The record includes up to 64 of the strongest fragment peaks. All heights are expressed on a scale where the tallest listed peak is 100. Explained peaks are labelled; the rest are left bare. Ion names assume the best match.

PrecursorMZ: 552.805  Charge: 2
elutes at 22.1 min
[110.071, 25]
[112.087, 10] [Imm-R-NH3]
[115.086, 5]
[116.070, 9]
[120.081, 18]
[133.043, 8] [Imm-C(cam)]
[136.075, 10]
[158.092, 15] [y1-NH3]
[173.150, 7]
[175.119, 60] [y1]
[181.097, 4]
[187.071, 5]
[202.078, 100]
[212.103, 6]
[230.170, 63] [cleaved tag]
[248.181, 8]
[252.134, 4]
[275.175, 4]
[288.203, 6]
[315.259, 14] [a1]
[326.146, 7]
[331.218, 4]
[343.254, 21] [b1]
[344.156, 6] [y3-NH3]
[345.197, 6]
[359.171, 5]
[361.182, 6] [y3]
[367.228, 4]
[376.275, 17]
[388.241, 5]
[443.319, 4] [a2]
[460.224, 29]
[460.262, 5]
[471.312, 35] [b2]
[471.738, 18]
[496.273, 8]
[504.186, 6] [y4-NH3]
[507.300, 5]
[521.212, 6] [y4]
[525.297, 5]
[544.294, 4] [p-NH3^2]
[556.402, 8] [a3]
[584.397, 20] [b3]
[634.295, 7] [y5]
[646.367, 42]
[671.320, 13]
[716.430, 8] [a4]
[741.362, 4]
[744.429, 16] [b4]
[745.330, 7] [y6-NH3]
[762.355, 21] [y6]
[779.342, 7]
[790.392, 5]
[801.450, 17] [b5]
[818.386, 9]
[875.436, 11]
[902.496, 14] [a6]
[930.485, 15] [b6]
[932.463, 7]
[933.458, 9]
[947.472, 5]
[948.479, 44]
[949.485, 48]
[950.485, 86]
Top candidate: [TMT6plex]-LQLC[Carbamidomethyl]GER
Confidence: 0.99
Chemical formula: C43[13C]4H82N13[15N]O14S; Calculated mass: 1103.5960 Da; Matched intensity: 39%; Bonds covered: 6 of 6; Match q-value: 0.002; Neutral mass: 1103.595 Da; Specificity: one end was not made by the enzyme; Order taken from the database: none

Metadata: Species of origin: Chryseobacterium sp. P567. Recorded for this sample: strain: WX1; material: cells; time: 24 h; medium: doxycycline degradation medium. Digestion of the proteins employed trypsin. The fragmentation method was HCD, and the measurements were made on Orbitrap Exploris 480.